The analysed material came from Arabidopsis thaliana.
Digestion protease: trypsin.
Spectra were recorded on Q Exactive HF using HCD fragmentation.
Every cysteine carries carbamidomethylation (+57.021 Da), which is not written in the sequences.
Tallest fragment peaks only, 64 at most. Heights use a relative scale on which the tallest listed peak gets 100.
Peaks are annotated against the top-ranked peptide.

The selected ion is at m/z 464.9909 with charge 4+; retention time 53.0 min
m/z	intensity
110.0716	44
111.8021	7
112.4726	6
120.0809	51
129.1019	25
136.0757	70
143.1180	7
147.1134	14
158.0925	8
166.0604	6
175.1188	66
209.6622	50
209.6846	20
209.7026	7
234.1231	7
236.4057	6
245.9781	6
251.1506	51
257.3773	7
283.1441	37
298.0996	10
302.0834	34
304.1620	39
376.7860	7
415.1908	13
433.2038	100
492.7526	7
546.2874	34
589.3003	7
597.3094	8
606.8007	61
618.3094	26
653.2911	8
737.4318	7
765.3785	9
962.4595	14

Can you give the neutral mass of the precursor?
Computed: 1855.934 Da. Method: (m/z − 1.00728) × 4.

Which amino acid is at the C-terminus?
Arginine, R.

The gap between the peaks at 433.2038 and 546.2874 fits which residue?
The spacing comes out at 113.0836. That corresponds to leucine or isoleucine (L/I), residue mass 113.0841.

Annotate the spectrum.
| m/z | ion |
|---|---|
| 175.1188 | y1 |
| 304.1620 | y2 |
| 433.2038 | y3 |
| 546.2874 | y4 |
| 251.1506 | b2 |
| 606.8007 | b10++ |
| 158.0925 | y1-NH3 |
| 415.1908 | y3-H2O |
| 298.0996 | internal-HC |
| 110.0716 | imm. H |

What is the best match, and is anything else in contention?
LHHIVHCSLDVIEER, probability 99%

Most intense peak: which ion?
That's y3 at m/z 433.2038, in other words the last 3 residues (EER), charge 1+.

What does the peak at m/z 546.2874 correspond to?
The signal at m/z 546.2874 is annotated y4: the last 4 residues (IEER), charge 1+.